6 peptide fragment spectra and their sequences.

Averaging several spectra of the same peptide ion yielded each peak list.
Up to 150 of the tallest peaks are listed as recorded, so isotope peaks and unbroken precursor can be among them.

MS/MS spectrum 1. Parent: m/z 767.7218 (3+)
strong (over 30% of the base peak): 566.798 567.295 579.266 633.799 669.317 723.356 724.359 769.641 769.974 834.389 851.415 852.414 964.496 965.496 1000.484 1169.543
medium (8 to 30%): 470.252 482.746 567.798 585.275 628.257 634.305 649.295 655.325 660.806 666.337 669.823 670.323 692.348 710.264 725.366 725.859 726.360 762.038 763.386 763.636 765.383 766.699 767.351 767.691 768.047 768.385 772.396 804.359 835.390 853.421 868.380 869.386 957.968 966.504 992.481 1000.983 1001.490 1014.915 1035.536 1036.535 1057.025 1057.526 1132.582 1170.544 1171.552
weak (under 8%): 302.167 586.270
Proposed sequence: STLSVFHPDANPALQGQDLYK (90%)
Modified residues: none; Formula: C103H157N27O33
Ion assignments: 302.167 = b3, 470.252 = b5-H2O, 482.746 = y8^2+, 566.798 = y10^2+, 567.295 = y10^2+ M+1, 567.798 = y10^2+ M+2, 585.275 = b11^2+, 633.799 = b12^2+, 634.305 = b12^2+ M+1, 660.806 = b13-NH3^2+, 666.337 = y5, 669.317 = b13^2+, 669.823 = b13^2+ M+1, 670.323 = b13^2+ M+2, 723.356 = y6, 724.359 = y6 M+1, 725.366 = y6 M+2, 726.360 = y6 M+3, 762.038 = p-NH3^3+, 772.396 = b7, 834.389 = y7-NH3, 835.390 = y7-NH3 M+1, 851.415 = y7, 852.414 = y7 M+1, 853.421 = y7 M+2, 964.496 = y8, 965.496 = y8 M+1, 966.504 = y8 M+2, 1000.484 = y18^2+, 1000.983 = y18^2+ M+1, 1001.490 = y18^2+ M+2, 1035.536 = y9, 1036.535 = y9 M+1, 1057.025 = y19^2+, 1057.526 = y19^2+ M+1, 1132.582 = y10, 1169.543 = b11, 1170.544 = b11 M+1, 1171.552 = b11 M+2

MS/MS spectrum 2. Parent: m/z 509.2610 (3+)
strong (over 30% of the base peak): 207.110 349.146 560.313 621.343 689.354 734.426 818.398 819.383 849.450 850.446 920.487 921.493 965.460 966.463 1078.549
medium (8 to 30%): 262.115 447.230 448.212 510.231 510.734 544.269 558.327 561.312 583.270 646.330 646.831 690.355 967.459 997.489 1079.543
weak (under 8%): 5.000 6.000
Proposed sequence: SFNVLFEEIYHK (99%)
Modified residues: none; Formula: C73H104N16O20
Ion assignments: 207.110 = a2, 262.115 = FN internal, 349.146 = b3, 447.230 = y3, 448.212 = b4, 544.269 = b5-NH3, 560.313 = y4, 561.312 = y4 M+1, 646.330 = y10^2+, 646.831 = y10^2+ M+1, 689.354 = y5, 690.355 = y5 M+1, 818.398 = y6, 965.460 = y7, 966.463 = y7 M+1, 967.459 = y7 M+2, 1078.549 = y8, 1079.543 = y8 M+1

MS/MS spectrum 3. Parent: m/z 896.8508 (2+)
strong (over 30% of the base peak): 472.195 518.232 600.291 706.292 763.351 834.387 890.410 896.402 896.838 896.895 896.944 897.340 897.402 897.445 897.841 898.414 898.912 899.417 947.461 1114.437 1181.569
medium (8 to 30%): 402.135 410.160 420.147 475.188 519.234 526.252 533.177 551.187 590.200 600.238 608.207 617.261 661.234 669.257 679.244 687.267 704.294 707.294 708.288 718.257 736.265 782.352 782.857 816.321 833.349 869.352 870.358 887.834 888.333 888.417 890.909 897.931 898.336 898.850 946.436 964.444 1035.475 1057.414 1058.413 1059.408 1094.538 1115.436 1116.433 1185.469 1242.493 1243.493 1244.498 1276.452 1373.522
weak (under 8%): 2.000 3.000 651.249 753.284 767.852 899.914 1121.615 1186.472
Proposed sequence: SGGSMMGAGGMYGMPMDR (90%)
Modified residues: none; Formula: C70H113N21O24S5
Ion assignments: 402.135 = b5-H2O, 420.147 = b5, 518.232 = y4, 519.234 = y4 M+1, 533.177 = b6-H2O, 551.187 = b6, 590.200 = b7-H2O, 608.207 = b7, 651.249 = a8, 661.234 = b8-H2O, 679.244 = b8, 687.267 = y13^2+, 706.292 = y6, 707.294 = y6 M+1, 708.288 = y6 M+2, 718.257 = b9-H2O, 736.265 = b9, 869.352 = y7, 870.358 = y7 M+1, 887.834 = p-H2O^2+, 888.333 = p-H2O^2+ M+1, 896.838 = p^2+, 897.340 = p^2+ M+1, 897.841 = p^2+ M+2, 898.336 = p^2+ M+3, 1057.414 = y9, 1058.413 = y9 M+1, 1059.408 = y9 M+2, 1114.437 = y10, 1115.436 = y10 M+1, 1116.433 = y10 M+2, 1185.469 = y11, 1186.472 = y11 M+1, 1242.493 = y12, 1243.493 = y12 M+1, 1244.498 = y12 M+2, 1373.522 = y13

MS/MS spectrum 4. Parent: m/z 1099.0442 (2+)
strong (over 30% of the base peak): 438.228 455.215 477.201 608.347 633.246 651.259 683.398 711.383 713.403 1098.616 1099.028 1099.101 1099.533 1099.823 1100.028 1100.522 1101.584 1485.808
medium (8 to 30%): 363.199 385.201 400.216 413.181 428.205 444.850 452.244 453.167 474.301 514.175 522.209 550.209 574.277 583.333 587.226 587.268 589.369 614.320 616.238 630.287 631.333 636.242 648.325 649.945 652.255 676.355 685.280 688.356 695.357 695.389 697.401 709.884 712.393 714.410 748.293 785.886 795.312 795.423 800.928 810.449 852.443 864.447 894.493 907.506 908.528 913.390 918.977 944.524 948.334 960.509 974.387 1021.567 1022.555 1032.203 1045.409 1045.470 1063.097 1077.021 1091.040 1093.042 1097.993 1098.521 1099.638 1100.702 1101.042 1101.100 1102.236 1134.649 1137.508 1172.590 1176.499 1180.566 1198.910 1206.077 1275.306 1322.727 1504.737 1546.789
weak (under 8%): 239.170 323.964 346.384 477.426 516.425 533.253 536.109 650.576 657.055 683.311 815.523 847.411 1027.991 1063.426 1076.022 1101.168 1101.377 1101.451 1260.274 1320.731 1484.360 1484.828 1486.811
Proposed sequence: SSAEFEPEWLQVVSGLYQK (99%)
Modified residues: none; Formula: C101H149N23O32
Ion assignments: 413.181 = PEW internal, 438.228 = y3, 522.209 = b5, 608.347 = y5, 633.246 = b6-H2O, 651.259 = b6, 652.255 = b6 M+1, 695.357 = y6, 748.293 = b7, 1021.567 = y9, 1022.555 = y9 M+1, 1045.409 = b9-H2O, 1063.426 = b9, 1099.028 = p^2+, 1099.533 = p^2+ M+1, 1100.028 = p^2+ M+2, 1100.522 = p^2+ M+3, 1134.649 = y10, 1176.499 = b10, 1320.731 = y11, 1546.789 = y13

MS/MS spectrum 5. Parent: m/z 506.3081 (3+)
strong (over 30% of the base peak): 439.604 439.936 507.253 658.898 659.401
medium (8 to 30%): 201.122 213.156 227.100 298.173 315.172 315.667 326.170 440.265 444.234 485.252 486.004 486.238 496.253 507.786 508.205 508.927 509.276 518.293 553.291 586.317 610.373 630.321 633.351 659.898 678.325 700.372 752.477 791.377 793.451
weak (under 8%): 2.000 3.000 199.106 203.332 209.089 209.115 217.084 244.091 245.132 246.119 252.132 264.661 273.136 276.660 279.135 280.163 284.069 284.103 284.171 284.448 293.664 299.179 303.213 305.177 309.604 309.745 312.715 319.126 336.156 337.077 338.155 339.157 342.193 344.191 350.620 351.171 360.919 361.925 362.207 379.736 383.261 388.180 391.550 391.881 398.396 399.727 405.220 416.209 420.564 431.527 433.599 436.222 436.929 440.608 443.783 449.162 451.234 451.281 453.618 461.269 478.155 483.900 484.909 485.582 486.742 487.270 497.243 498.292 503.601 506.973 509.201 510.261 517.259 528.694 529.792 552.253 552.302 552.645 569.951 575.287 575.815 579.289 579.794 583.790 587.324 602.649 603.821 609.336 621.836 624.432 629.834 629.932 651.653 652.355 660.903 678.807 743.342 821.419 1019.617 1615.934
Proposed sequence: SIPTVLIFKGGEKK (99%)
Modified residues: none; Formula: C71H121N17O19
Ion assignments: 201.122 = b2, 280.163 = b3-H2O, 298.173 = b3, 439.604 = y12^3+, 439.936 = y12^3+ M+1, 440.265 = y12^3+ M+2, 444.234 = y4-NH3, 461.269 = y4, 498.292 = b5, 518.293 = y5, 610.373 = y11^2+, 658.898 = y12^2+, 659.401 = y12^2+ M+1, 659.898 = y12^2+ M+2, 793.451 = y7, 1019.617 = y9

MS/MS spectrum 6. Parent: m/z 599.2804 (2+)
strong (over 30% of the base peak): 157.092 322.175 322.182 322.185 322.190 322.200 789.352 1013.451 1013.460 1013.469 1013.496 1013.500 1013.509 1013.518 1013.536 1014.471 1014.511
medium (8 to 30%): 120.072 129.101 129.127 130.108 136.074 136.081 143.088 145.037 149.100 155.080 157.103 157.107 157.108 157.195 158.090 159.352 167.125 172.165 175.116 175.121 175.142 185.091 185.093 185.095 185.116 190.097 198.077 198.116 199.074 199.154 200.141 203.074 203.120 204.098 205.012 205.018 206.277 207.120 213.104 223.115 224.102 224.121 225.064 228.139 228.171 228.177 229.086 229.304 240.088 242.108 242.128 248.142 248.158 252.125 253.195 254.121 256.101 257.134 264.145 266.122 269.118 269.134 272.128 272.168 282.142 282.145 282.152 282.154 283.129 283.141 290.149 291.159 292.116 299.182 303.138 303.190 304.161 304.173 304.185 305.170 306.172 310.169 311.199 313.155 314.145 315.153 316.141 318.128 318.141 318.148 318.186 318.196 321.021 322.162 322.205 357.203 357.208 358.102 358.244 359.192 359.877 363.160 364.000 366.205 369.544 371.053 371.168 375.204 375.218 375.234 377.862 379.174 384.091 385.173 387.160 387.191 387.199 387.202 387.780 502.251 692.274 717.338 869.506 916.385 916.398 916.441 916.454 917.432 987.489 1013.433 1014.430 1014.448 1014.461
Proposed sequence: SPPGYSTADFR (90%)
Modified residues: none; Formula: C53H76N14O18
Ion assignments: 136.074 = immonium Y, 157.092 = a2, 157.108 = y1-H2O, 158.090 = y1-NH3, 175.121 = y1, 185.093 = b2, 282.145 = b3, 304.173 = y2-H2O, 322.190 = y2, 916.398 = y8, 1013.469 = y9

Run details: The sample derives from Zea mays. MS2 fragmentation method: CID.